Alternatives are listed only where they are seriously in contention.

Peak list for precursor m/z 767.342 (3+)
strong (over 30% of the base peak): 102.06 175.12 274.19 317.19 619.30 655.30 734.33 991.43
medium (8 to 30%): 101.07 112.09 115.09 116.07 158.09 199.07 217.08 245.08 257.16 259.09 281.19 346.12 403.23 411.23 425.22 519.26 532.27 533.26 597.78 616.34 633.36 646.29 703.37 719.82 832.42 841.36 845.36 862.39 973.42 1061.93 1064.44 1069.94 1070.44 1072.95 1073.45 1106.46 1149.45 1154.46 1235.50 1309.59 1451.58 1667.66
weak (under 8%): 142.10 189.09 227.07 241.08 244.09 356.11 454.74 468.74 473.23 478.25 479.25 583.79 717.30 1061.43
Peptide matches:
1. [+304.2071]-RGDSESEEDEQDSEEVR 0.99
Mods: a TMTpro tag on the N-terminus
Molecular formula: C83[13C]7H143N25[15N]2O43
Theoretical neutral mass: 2299.0009 Da
Cleavages seen: 13 of 16
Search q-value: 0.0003
Protein: Splicing factor C9orf78 (C9orf78, Q9NZ63)
Taxon: Homo sapiens
Measured neutral mass: 2299.004 Da
Order not fixed by the main ion series: R1-D3, S4-E5
Marked peaks: Imm-Q at 101.07; Imm-E at 102.06; Imm-R-NH3 at 112.09; y1-NH3+ at 158.09; y1+ at 175.12; int(SE-CO) at 189.09; int(SE-H2O) at 199.07; int(SE) at 217.08; int(ED-H2O) at 227.07; int(EE-H2O) at 241.08; int(QD) at 244.09; int(ED) at 245.08; y2-NH3+ at 257.16; int(EE) at 259.09; y2+ at 274.19; b3++ at 317.19; int(ESE) at 346.12; y3+ at 403.23; b5++ at 425.22; b6++ at 468.74; y4+ at 532.27; b7++ at 533.26; b8++ at 597.78; b3-NH3+ at 616.34; y5+ at 619.30; b3+ at 633.36; b9-H2O++ at 646.29; b9++ at 655.30; b4-NH3+ at 703.37; y6-NH3+ at 717.30; b10++ at 719.82; y6+ at 734.33; b5-NH3+ at 832.42; b12++ at 841.36; y7-NH3+ at 845.36; y7+ at 862.39; y8-H2O+ at 973.42; y8+ at 991.43; y9+ at 1106.46; y10+ at 1235.50; b9+ at 1309.59; y12+ at 1451.58; y14+ at 1667.66

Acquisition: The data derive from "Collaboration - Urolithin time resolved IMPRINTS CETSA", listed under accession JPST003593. Taxonomy: Homo sapiens. Time-resolved IMPRINTS-CETSA was used to profile changes in protein thermal stability and abundance in HEK293 cells treated with urolithin. Cells from three biological replicates treated with DMSO or urolithin for 30 min, 2 h, 6 h and 12 h were heated and multiplexed with TMT16 labels, and each multiplex was fractionated before LC-MS. The sample: strain: HEK293; material: cells; fraction: 8. The proteins underwent trypsin digestion. Instrument: Q Exactive (fragmentation by HCD).